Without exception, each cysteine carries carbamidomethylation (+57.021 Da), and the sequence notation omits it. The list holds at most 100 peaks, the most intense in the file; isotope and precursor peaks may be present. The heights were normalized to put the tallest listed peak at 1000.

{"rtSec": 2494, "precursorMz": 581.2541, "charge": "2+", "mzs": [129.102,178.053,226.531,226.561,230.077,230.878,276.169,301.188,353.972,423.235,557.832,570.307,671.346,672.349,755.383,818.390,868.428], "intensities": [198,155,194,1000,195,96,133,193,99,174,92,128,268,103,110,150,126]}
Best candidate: NDNM[+15.9949]TFFTR
Est. probability: 99%
Formula: C49H72N14O17S
Error: +1.4 ppm
Matched intensity: 37%
Bonds covered: 6 of 8
Protein match: Amino acid/amide ABC transporter substrate-binding protein, HAAT family (Ferpe_1258, H9UCU5)
Location: 359-367
Order taken from the database: N1-D2, T8-R9
What each peak is: 671.346: y5, 230.077: b2, 423.235: y3, 818.390: y6, 276.169: y2, 570.307: y4, 868.428: y7-CH4SO, 672.349: y5 13C

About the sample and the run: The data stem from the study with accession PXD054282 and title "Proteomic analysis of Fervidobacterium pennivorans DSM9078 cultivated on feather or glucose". This one is from Fervidobacterium pennivorans DSM 9078. Conditions of this sample: strain: DSM 9078; genome: CP003260. Cleaved with trypsin. Instrument for these spectra: Orbitrap Exploris 480.